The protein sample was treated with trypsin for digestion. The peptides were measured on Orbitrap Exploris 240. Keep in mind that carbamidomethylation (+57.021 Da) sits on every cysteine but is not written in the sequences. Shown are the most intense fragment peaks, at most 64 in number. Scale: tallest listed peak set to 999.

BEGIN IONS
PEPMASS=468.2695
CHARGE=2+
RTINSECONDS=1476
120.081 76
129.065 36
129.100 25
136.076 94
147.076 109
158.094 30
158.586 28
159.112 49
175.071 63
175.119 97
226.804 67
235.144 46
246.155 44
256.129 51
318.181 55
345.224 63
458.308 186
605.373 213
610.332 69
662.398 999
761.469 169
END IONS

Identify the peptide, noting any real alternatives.
SSVGFLVAR
Estimated confidence: 0.99

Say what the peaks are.
662.398 → y6
605.373 → y5
458.308 → y4
761.469 → y7
147.076 → a2
175.119 → y1
120.081 → immonium F
175.071 → b2
345.224 → y3
318.181 → internal-GFL
256.129 → b3-H2O
246.155 → y2
158.094 → y1-NH3

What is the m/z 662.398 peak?
At m/z 662.398 the ion is y6, which denotes the last 6 residues (GFLVAR), charge 1+.

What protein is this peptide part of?
Periplasmic chaperone PpiD (G1W59_19000, A0A718VLR6, Salmonella typhimurium), residues 344 to 352 (other genes whose proteins hold it: 10).